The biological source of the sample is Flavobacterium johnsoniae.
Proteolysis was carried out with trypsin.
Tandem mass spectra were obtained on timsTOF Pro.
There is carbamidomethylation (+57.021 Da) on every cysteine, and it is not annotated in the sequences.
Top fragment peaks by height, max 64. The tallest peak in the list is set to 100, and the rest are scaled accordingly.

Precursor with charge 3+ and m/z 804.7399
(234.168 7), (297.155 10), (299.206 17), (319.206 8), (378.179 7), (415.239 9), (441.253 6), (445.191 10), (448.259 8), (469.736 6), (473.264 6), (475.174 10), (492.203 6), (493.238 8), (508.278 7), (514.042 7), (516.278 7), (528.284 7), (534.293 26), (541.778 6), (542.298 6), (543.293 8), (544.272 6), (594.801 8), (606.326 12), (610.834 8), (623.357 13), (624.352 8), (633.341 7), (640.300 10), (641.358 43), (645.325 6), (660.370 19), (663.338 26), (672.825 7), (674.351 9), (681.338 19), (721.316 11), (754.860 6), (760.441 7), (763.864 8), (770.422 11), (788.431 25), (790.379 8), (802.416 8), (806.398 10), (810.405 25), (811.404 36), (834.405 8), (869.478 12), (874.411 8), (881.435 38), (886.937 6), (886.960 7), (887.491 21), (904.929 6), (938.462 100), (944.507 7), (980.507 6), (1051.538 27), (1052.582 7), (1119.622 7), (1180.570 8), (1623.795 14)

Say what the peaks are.
- 441.253: b5
- 469.736: y10++
- 516.278: y6-H2O
- 528.284: b6
- 534.293: y6
- 623.357: b7-H2O
- 641.358: b7
- 645.325: y7-H2O
- 663.338: y7
- 754.860: y16-NH3++
- 760.441: a8
- 770.422: b8-H2O
- 788.431: b8
- 810.405: y8
- 869.478: b9-H2O
- 881.435: y9
- 887.491: b9
- 938.462: y10
- 944.507: b10
- 1051.538: y11
- 1180.570: y12

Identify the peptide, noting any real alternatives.
VGAVNSIFVGSSNELGAFESGATAK
ID confidence: near certain

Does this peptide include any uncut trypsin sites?
None.

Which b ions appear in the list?
b5, b6, b7, b8, b9 and b10.

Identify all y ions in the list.
y6, y7, y8, y9, y10, y11 and y12.